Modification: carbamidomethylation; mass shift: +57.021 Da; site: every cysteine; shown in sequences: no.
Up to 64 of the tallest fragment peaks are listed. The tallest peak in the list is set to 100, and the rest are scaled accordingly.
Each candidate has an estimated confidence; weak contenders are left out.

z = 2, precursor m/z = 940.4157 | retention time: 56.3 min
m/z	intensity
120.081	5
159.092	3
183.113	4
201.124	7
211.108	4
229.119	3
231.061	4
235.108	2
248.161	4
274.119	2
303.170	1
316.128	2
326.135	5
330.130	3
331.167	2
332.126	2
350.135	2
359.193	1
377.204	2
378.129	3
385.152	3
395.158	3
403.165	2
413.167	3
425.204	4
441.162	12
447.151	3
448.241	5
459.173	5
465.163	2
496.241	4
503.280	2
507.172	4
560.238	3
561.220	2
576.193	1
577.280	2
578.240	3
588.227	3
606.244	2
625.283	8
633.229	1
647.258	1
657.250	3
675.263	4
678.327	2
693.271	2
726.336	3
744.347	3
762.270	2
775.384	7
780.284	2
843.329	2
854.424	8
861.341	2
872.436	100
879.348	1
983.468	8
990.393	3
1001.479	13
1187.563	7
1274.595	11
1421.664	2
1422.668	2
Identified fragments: 248.161 y2 +TK, 377.204 y3 +E, 448.241 y4 +A, 577.280 y5 +E, 678.327 y6 +T, 775.384 y7 +P, 872.436 y8 +P, 1001.479 y9 +E, 1187.563 y10 +W, 1274.595 y11 +S, 1421.664 y12 +F, 229.119 b2 +EV, 459.173 b4 +DD, 606.244 b5 +F, 693.271 b6 +S, 879.348 b7 +W, 359.193 y3-H2O, 854.424 y8-H2O, 983.468 y9-H2O, 211.108 b2-H2O, 326.135 b3-H2O, 441.162 b4-H2O, 588.227 b5-H2O, 675.263 b6-H2O, 861.341 b7-H2O, 990.393 b8-H2O, 201.124 a2, 231.061 internal DD, 235.108 internal FS, 274.119 internal SW, 316.128 internal WE, 330.130 internal VDD, 332.126 internal DFS-H2O, 350.135 internal DFS, 378.129 internal DDF, 385.152 internal SWE-H2O, 403.165 internal SWE, 425.204 internal EPPT, 465.163 internal DDFS, 496.241 internal PPTEA, 625.283 internal PPTEAE, 120.081 imm F, 159.092 imm W, 1422.668 y12 iso1
Best candidate: EVDDFSWEPPTEAETK (prob. 99%)
Chemical formula: C83H118N18O32
Matched intensity: 85%
Protein match: Protein ZNRD2 (ZNRD2, O60232)
Protein's organism: Homo sapiens

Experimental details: Biological source: Homo sapiens. Precursor fragmentation: HCD.